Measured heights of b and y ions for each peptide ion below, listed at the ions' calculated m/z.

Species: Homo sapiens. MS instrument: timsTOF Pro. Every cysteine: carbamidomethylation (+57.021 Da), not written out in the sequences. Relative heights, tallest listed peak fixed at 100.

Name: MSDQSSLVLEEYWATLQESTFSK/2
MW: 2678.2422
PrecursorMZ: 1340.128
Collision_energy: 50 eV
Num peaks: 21
381.213 33 y3
462.165 25 b4
482.261 28 y4
549.197 54 b5
569.293 33 y5
636.229 12 b6
698.336 21 y6
749.313 56 b7
826.394 30 y7
848.382 100 b8
939.478 11 y8
961.466 25 b9
1040.526 25 y9
1090.509 11 b10
1111.563 37 y10
1219.551 39 b11
1297.642 41 y11
1382.614 30 b12
1460.706 38 y12
1589.748 32 y13
1639.731 12 b14

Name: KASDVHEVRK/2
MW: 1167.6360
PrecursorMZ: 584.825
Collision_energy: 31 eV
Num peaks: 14
303.214 18 y2
402.198 41 b4
402.282 100 y3
501.267 20 b5
531.325 24 y4
638.326 19 b6
668.384 51 y5
767.368 33 b7
767.452 18 y6
866.437 66 b8
882.479 17 y7
969.511 27 y8
1022.538 48 b9
1040.548 51 y9

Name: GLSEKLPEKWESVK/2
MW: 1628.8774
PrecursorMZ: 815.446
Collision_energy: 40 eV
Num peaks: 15
258.145 56 b3
333.213 27 y3
387.187 26 b4
462.256 11 y4
515.282 27 b5
628.366 100 b6
648.335 50 y5
776.430 88 y6
854.462 56 b8
905.473 29 y7
982.557 24 b9
1002.525 59 y8
1115.609 22 y9
1243.704 13 y10
1459.779 32 y12

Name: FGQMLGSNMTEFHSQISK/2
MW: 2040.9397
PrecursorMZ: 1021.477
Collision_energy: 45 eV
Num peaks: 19
234.145 62 y2
333.156 45 b3
347.229 46 y3
464.196 100 b4
475.287 49 y4
562.320 52 y5
577.280 49 b5
634.302 36 b6
699.378 53 y6
721.334 9 b7
835.377 32 b8
846.447 53 y7
966.417 7 b9
975.489 34 y8
1067.465 25 b10
1076.537 34 y9
1343.576 7 b12
1465.674 14 y13
1567.667 15 b14